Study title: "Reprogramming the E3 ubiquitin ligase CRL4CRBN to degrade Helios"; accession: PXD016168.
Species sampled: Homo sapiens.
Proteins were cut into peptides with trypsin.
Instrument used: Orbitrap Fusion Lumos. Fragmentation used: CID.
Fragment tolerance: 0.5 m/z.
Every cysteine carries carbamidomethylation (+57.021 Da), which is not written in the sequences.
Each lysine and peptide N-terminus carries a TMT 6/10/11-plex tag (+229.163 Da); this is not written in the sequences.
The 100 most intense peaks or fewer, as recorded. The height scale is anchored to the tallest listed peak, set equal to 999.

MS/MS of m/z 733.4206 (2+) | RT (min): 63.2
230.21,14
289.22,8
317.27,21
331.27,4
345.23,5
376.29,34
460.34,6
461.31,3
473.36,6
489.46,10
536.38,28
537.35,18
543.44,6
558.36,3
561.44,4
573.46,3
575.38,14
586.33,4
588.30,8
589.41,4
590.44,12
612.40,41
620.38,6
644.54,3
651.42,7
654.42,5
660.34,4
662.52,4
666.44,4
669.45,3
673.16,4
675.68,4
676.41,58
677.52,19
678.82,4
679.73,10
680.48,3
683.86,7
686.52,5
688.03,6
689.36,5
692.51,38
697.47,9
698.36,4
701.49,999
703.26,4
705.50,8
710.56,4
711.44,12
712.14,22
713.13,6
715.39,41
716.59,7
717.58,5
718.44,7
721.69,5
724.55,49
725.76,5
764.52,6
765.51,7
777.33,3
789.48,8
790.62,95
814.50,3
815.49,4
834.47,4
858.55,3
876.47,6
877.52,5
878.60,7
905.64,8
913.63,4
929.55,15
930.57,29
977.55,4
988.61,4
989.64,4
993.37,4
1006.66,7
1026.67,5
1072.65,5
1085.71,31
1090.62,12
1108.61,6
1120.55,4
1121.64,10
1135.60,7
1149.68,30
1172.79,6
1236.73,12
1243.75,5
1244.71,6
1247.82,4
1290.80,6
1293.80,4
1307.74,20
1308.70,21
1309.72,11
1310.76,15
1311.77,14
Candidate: SPM(+15.99)DLSTIK
Match probability: 90%
Next best: none close
Formula: C58[13C]8H114N12[15N]2O20S; Precursor error: +0.2 ppm; Cleavages seen: 3 of 8; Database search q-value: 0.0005; Protein: Histone acetyltransferase p300 (EP300, Q09472); Observed mass: 1464.827 Da
Peak labels: 317.27 (b(1)), 376.29 (y(1)), 676.41 (b(4)), 724.55 (prec-H2O²⁺), 790.62 (y(5)), 1149.68 (y(8))